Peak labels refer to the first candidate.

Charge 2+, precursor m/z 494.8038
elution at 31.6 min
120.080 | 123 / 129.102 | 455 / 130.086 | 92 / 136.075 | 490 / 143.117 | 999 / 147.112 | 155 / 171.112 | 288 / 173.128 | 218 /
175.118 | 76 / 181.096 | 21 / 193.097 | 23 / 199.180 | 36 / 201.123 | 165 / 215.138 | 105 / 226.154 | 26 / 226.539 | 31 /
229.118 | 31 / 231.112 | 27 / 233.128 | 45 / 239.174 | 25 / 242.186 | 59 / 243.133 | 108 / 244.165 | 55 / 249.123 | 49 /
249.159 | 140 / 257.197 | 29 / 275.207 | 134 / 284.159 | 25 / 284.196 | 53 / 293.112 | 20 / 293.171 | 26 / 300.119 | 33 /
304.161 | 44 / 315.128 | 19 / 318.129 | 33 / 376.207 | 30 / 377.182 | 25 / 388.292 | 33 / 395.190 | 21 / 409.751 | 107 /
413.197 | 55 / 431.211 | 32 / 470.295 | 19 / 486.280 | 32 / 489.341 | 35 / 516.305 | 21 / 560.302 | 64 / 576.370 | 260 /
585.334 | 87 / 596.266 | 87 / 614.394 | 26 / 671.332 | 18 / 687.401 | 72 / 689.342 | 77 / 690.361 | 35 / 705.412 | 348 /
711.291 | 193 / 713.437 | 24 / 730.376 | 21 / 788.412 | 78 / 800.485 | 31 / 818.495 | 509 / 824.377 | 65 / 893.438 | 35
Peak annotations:
147.112,y1
275.207,y2
388.292,y3
489.341,y4
576.370,y5
705.412,y6
818.495,y7
409.751,y7 2+
171.112,b2
284.196,b3
129.102,y1-H2O
130.086,y1-NH3
257.197,y2-H2O
687.401,y6-H2O
800.485,y7-H2O
143.117,a2
215.138,internal-TL
242.186,internal-LK
243.133,internal-LE
300.119,internal-EST-H2O
318.129,internal-EST
431.211,internal-LEST
Best candidate: GILESTLKK [0.99]
Modified residues: none
Formula: C44H81N11O14
Calculated monoisotopic mass: 987.5964 Da
Cleavages seen: 7 of 8
From protein: Rad50/SbcC-type AAA domain-containing protein (Ferpe_1043, H9UCA7)
Species: Fervidobacterium pennivorans
Precursor neutral mass: 987.593 Da

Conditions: Sample: Fervidobacterium pennivorans DSM 9078. Recorded for this sample: strain: DSM 9078; genome: CP003260. Proteins were subjected to digestion with trypsin. Measurements were performed with Orbitrap Exploris 480 as the instrument.